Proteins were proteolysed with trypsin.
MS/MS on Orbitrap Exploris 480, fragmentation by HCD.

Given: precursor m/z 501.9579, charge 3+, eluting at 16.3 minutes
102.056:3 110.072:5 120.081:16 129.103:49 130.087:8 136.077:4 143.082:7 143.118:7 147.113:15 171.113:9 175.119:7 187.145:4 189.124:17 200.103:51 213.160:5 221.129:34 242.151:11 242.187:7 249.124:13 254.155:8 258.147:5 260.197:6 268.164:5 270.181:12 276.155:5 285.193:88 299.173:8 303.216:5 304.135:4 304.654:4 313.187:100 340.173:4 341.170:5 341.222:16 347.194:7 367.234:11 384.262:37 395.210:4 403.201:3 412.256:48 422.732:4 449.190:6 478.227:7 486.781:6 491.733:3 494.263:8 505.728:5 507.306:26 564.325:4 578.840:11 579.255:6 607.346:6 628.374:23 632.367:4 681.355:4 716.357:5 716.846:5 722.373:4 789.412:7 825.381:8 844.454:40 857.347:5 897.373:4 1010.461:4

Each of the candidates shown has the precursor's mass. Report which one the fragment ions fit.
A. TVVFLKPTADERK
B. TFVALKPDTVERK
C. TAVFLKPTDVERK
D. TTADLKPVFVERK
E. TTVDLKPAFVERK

B; TFVALKPDTVERK.

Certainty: 99%
Matched peaks:
102.056  imm. E
120.081  imm. F
129.103  y(1)-H2O
130.087  y(1)-NH3
147.113  y(1)
221.129  a(2)
249.124  b(2)
303.216  y(2)
422.732  y(7)++
486.781  y(8)++
578.840  y(10)++
628.374  y(11)++
632.367  y(5)
844.454  y(7)